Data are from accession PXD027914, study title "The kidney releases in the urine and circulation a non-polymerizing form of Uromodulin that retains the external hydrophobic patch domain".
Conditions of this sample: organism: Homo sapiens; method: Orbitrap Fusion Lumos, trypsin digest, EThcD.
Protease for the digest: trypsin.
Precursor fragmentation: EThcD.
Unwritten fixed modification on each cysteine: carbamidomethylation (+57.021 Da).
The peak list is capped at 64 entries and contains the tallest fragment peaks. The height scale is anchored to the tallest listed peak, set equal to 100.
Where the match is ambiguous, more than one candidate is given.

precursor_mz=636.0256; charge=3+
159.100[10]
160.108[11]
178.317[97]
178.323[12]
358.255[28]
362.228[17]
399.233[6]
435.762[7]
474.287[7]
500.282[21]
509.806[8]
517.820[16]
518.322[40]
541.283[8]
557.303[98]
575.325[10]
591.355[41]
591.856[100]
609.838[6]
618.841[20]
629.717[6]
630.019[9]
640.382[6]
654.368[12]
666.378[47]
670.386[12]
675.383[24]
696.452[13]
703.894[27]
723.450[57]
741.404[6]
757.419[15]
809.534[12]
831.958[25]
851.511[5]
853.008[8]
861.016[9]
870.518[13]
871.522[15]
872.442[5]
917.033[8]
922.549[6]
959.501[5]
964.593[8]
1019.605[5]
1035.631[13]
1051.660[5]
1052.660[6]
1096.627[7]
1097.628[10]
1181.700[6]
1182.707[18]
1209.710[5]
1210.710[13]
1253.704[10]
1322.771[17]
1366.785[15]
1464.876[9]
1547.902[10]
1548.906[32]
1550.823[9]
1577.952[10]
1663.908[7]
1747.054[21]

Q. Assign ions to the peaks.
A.
y4 500.282
y5 557.303
y6 670.386
y7 757.419
y9 959.501
z1 159.100
z5 541.283
z6 654.368
z7 741.404
z8 872.442
z16++ 831.958
b10++ 474.287
b11++ 509.806
b12++ 575.325
b13++ 618.841
b14++ 675.383
b15++ 703.894
c9 851.511
c10 964.593
c11 1035.631
c11++ 518.322
c13 1253.704
c14 1366.785
z16+H 1663.908
b13-H2O++ 609.838
b14-H2O++ 666.378
precursor-H2O+++ 630.019

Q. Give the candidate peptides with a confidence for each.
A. GGLLALTHALAMSLGPEVR
ID confidence: 0.99

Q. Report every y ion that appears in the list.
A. y4, y5, y6, y7 and y9.

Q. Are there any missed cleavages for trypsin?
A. None present.

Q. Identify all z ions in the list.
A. z1, z5, z6, z7, z8 and z16.

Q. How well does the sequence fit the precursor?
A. Theory gives m/z 636.0241; the error is then +2.3 ppm.